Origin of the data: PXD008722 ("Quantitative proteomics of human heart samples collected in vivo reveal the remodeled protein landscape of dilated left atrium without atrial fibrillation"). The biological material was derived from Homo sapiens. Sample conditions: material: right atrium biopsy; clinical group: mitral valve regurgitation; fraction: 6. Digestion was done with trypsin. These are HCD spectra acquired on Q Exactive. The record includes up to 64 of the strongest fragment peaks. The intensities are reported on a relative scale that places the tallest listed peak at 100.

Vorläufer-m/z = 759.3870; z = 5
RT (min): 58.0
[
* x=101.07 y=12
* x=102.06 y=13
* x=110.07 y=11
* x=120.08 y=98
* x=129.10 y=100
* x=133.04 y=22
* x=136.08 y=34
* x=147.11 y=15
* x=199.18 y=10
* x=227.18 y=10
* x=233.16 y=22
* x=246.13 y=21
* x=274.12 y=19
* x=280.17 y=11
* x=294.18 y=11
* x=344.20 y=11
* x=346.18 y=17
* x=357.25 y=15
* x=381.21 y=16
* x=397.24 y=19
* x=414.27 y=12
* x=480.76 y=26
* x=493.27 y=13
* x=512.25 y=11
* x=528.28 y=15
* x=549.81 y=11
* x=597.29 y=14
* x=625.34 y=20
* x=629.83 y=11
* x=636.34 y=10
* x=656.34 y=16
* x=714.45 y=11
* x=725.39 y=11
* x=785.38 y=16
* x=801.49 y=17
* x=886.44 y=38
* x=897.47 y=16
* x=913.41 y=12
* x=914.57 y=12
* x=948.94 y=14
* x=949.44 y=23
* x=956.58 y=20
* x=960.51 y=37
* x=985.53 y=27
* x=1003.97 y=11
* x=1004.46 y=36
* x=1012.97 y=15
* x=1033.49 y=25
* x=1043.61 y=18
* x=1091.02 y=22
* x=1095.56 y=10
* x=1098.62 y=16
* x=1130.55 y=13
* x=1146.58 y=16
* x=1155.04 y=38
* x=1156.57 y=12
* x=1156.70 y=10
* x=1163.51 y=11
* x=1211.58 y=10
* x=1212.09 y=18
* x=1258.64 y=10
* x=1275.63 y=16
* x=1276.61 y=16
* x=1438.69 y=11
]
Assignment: FLKPPSSEVLC(+57.02)ILGAGVQAYSHYEIFTEQFSFK
Estimated probability: 99%
Explained intensity: 70%
Cleavages seen: 20 of 32
Stretches of unproven order: F1-V9, G14-A15, G16-V17, Y20-H22
Fragment matches:
| m/z | ion |
|---|---|
| 147.11 | y1 |
| 294.18 | y2 |
| 381.21 | y3 |
| 528.28 | y4 |
| 656.34 | y5 |
| 785.38 | y6 |
| 886.44 | y7 |
| 1033.49 | y8 |
| 1146.58 | y9 |
| 1275.63 | y10 |
| 1438.69 | y11 |
| 913.41 | y14^2 |
| 948.94 | y15^2 |
| 1012.97 | y16^2 |
| 1091.02 | y18^2 |
| 1155.04 | y20^2 |
| 1211.58 | y21^2 |
| 985.53 | b9 |
| 493.27 | b9^2 |
| 1098.62 | b10 |
| 549.81 | b10^2 |
| 1258.64 | b11 |
| 629.83 | b11^2 |
| 129.10 | y1-H2O |
| 1003.97 | y16-H2O^2 |
| 1004.46 | y16-NH3^2 |
| 233.16 | a2 |
| 199.18 | internal IL-CO |
| 227.18 | internal IL |
| 246.13 | internal LC(+57.02)-CO |
| 274.12 | internal LC(+57.02) |
| 597.29 | internal PPSSEV |
| 101.07 | Q immonium |
| 102.06 | E immonium |
| 110.07 | H immonium |
| 120.08 | F immonium |
| 133.04 | C(cam) immonium |
| 136.08 | Y immonium |
| 949.44 | y15^2 M+1 |
| 1212.09 | y21^2 M+1 |